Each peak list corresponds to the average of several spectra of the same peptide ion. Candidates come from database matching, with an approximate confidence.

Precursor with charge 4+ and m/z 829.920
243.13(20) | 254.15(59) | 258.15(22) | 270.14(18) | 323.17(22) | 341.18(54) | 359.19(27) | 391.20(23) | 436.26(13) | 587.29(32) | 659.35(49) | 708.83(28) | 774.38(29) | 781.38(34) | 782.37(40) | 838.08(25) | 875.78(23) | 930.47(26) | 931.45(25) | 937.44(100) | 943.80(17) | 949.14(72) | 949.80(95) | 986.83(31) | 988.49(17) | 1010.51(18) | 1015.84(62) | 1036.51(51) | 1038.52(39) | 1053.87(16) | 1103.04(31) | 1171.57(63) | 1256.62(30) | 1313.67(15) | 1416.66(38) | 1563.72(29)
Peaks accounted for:
659.35 → y5
774.38 → y6 +D
937.44 → y7 +Y
1036.51 → y8 +V
587.29 → y9++ +H
1416.66 → y12 +GGE
708.83 → y12++
1563.72 → y13 +F
782.37 → y13++
931.45 → y16++ +NAL
1038.52 → y18++ +TI
1103.04 → y19++ +E
1171.57 → y20++ +H
781.38 → y20+++
1256.62 → y22++ +GI
838.08 → y22+++
875.78 → y23+++ +I
949.14 → y25+++ +GY
986.83 → y26+++ +L
1015.84 → y27+++ +S
359.19 → b4
254.15 → b3-H2O
341.18 → b4-H2O
258.15 → int SLG
391.20 → int GYIG
Ranking:
- ASISLGYIGIHETINALFGGEHVYDNEQLR (0.99)
Molecular formula: C148H226N40O47; Calculated mass: 3315.6524 Da; Intensity explained: 78%; Bonds covered: 16 of 29; Organism: Escherichia coli; Order not fixed by the main ion series: A1-I3, G6-Y7, G9-I10, T13-I14, N15-L17, G19-E21, N26-R30

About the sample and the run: Source species: Escherichia coli. Acquired with HCD fragmentation.